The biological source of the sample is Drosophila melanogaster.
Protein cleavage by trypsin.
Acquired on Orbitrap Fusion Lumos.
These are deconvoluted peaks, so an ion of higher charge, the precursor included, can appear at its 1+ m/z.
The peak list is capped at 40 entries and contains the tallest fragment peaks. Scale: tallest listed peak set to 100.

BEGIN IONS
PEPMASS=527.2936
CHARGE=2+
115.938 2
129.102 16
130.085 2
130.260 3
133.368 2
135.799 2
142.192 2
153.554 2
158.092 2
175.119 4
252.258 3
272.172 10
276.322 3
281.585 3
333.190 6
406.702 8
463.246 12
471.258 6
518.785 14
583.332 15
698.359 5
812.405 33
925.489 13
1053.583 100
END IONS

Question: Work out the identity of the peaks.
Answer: y1 175.119, y3 333.190, y5 583.332, y6 698.359, y7 812.405, y7(2+) 406.702, y8 925.489, y8(2+) 463.246, b4 471.258, y1-NH3 158.092, precursor-NH3(2+) 518.785, precursor 1053.583

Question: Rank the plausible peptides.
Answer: KINDHLSAR
Probability correct: 99%